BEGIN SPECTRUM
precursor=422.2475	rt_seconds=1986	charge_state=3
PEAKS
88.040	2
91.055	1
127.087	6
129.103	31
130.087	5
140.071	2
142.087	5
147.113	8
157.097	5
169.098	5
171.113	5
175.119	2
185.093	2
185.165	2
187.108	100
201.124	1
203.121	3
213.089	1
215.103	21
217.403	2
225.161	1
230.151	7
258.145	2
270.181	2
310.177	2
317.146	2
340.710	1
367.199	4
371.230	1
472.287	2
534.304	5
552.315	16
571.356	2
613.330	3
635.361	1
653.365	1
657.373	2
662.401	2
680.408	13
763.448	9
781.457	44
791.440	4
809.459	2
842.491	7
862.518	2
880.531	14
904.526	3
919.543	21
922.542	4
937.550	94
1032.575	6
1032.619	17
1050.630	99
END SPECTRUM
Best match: DVIGVTKGKGYK
Assignment confidence: 0.99
Modifications: none
Mass error: +1.6 ppm
Explained intensity: 87%
Assignments:
m/z 147.113: y1
m/z 310.177: y2
m/z 367.199: y3
m/z 552.315: y5
m/z 680.408: y6
m/z 340.710: y6 2+
m/z 781.457: y7
m/z 880.531: y8
m/z 937.550: y9
m/z 1050.630: y10
m/z 215.103: b2
m/z 129.103: y1-H2O
m/z 130.087: y1-NH3
m/z 763.448: y7-H2O
m/z 862.518: y8-H2O
m/z 919.543: y9-H2O
m/z 1032.619: y10-H2O
m/z 88.040: a1
m/z 187.108: a2
m/z 157.097: int. GV
m/z 171.113: int. IG
m/z 201.124: int. VT
m/z 230.151: int. TK
m/z 258.145: int. GVT
m/z 270.181: int. VIG
m/z 371.230: int. IGVT

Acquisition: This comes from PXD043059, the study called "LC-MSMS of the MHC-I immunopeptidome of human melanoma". The analysed material came from Homo sapiens. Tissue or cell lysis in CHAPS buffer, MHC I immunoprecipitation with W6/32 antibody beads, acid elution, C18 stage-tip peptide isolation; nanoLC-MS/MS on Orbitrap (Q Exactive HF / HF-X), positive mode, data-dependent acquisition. Sample conditions: extract: MHC class I immunoprecipitated peptides. Digestion: none; peptides measured without protease treatment.